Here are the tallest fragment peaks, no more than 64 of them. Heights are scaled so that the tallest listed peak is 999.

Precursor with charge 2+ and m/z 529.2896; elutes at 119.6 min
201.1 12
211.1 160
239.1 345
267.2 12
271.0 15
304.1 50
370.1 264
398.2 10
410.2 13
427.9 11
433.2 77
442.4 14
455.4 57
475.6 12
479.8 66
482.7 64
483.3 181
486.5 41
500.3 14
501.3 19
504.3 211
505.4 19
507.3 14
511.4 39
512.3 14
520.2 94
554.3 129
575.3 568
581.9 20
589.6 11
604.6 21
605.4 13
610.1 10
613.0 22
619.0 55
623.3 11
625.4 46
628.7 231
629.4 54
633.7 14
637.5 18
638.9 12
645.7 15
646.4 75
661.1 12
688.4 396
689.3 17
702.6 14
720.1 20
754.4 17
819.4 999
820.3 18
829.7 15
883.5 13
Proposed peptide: [Delta:H(2)C(2)]-VLMIAAEER
Confidence: good
Theoretical neutral mass: 1056.5638 Da
Precursor error: +0.8 ppm
Intensity explained: 78%
Backbone bonds with an ion: 6 of 8
Protein match: Protein/nucleic acid deglycase HchA (hchA, A6QEK3)
Position in protein: 55-63
Taxon: Staphylococcus aureus
Order not fixed by the main ion series: V1-L2, E8-R9
Annotation: [(211.1, "a2"), (239.1, "b2"), (304.1, "y2"), (370.1, "b3"), (433.2, "y3"), (455.4, "a4"), (483.3, "b4"), (504.3, "y4"), (505.4, "y4 M+1"), (520.2, "prec-H2O(2+)"), (554.3, "b5"), (575.3, "y5"), (625.4, "b6"), (688.4, "y6"), (689.3, "y6 M+1"), (819.4, "y7"), (820.3, "y7 M+1")]

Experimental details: The specimen is from Staphylococcus aureus subsp. aureus str. Newman. Proteins were subjected to digestion with trypsin. Method used for fragmentation: CID. The fragment scans are low resolution (about ±0.5 m/z).